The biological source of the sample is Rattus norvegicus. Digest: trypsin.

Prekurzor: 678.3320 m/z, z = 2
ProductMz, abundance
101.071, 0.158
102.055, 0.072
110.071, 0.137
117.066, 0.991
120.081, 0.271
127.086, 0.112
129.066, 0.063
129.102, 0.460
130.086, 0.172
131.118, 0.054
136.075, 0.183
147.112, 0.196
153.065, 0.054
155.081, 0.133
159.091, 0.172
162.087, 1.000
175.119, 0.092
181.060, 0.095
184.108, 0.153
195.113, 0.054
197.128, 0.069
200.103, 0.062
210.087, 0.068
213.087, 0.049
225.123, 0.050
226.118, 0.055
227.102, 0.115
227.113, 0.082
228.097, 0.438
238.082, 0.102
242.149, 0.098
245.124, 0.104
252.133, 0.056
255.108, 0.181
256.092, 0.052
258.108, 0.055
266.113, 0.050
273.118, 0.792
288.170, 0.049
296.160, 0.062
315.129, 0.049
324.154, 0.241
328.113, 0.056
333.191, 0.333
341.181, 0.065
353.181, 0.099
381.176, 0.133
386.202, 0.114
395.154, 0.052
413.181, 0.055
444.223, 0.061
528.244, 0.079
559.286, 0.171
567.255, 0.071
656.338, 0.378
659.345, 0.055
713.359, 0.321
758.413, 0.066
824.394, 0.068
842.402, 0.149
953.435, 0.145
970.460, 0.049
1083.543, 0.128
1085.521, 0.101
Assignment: [Carbamidomethyl]-SQLQEGPPEWK, likely
Labelled peaks: {"a1": 117.066, "b2": 273.118, "y1-H2O": 129.102, "y5": 656.338, "y2": 333.191, "y6": 713.359, "PPE internal": 324.154, "y1": 147.112, "b2-H2O": 255.108, "immonium W": 159.091, "y1-NH3": 130.086, "y4": 559.286, "immonium Q": 101.071, "y7": 842.402, "y8-NH3": 953.435, "EGPP internal": 381.176, "GP internal": 155.081, "y9": 1083.543, "PE internal": 227.102, "b3": 386.202, "GP-CO internal": 127.086, "a2": 245.124, "QL internal": 242.149, "immonium E": 102.055, "y7-H2O": 824.394, "y3-H2O": 444.223, "GPP internal": 252.133, "PEW internal": 413.181, "QE internal": 258.108, "PP internal": 195.113, "b2-NH3": 256.092, "QEG internal": 315.129, "y8": 970.460}